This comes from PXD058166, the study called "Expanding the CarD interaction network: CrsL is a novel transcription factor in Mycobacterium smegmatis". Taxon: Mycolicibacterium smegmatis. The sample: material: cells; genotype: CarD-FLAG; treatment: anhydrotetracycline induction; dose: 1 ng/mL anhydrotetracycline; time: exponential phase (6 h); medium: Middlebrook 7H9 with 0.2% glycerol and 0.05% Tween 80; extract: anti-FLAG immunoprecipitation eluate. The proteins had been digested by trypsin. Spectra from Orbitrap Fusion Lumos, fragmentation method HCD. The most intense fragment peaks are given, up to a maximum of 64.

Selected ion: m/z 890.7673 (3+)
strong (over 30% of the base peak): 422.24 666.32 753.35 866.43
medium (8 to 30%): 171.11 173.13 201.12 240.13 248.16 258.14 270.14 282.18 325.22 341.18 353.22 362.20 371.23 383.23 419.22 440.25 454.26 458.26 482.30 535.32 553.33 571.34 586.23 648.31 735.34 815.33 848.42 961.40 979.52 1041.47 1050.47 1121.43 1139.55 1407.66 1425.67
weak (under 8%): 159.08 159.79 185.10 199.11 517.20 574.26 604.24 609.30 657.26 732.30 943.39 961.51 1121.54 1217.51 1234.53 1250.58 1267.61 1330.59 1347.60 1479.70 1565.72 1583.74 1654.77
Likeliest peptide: VASISLPTSC(cam)ASAGTQC(cam)LISGW(kyn)GNTK [high, 90%]
Modifications: carbamidomethylation on C10, carbamidomethylation on C17 and oxidation to kynurenine on W22
Molecular formula: C111H184N32O40S2
Calculated mass: 2669.2789 Da
Mass error: +0.4 ppm
Explained intensity: 75%
Backbone bonds with an ion: 18 of 25
Source protein: Serine protease 1 (PRSS1, P00760)
Assignments: 159.08 -> internal AS; 171.11 -> b_2; 173.13 -> internal SI-28; 199.11 -> internal PT; 201.12 -> internal SI; 240.13 -> b_3-18; 248.16 -> y_2; 258.14 -> b_3; 353.22 -> b_4-18; 362.20 -> y_3; 371.23 -> b_4; 419.22 -> y_4; 440.25 -> b_5-18; 458.26 -> b_5; 517.20 -> internal PTSC(cam)A; 553.33 -> b_6-18; 571.34 -> b_6; 604.24 -> internal PTSC(cam)AS; 609.30 -> y_5; 648.31 -> y_6-18; 666.32 -> y_6; 735.34 -> y_7-18; 753.35 -> y_7; 848.42 -> y_8-18; 866.43 -> y_8; 961.51 -> y_9-18; 979.52 -> y_9; 1041.47 -> y_20-18^2+; 1050.47 -> y_20^2+; 1121.54 -> y_10-18; 1139.55 -> y_10; 1250.58 -> y_24^2+; 1267.61 -> y_11; 1407.66 -> y_13-18; 1425.67 -> y_13; 1565.72 -> y_15-18; 1583.74 -> y_15; 1654.77 -> y_16